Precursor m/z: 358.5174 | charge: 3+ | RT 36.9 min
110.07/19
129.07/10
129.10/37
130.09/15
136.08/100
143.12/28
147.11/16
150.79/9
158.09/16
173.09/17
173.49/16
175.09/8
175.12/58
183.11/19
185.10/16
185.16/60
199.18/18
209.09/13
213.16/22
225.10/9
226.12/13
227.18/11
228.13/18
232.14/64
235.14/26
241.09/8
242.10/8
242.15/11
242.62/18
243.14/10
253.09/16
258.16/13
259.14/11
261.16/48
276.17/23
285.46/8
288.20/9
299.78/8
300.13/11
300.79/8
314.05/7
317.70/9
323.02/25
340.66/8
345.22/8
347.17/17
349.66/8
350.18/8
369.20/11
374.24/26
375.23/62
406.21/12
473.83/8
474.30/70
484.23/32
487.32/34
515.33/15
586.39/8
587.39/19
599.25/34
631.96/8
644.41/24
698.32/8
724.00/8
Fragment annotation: immonium H (110.07) | immonium Y (136.08) | y1-17 (158.09) | y1 (175.12) | y2 (232.14) | a2 (235.14) | y4^2+ (242.62) | y5^2+ (300.13) | y6-18^2+ (340.66) | y3 (347.17) | y6^2+ (349.66) | y7^2+ (406.21) | y4 (484.23) | y5 (599.25) | y6 (698.32)
Match: YVLVDHDGR
P(correct): 99%
Modifications: none | Chemical formula: C47H72N14O15 | Calculated monoisotopic mass: 1072.5302 Da | Error: +0.2 ppm | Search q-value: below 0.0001 | Precursor neutral mass: 1072.530 Da

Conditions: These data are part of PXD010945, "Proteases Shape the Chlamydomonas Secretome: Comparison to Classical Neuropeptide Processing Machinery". Taxon: Chlamydomonas reinhardtii. Recorded for this sample: material: soluble secretome of mating gametes; extract: SDS-PAGE gel slice, tryptic digest. For digestion, trypsin was used. MS/MS acquired on Orbitrap Fusion.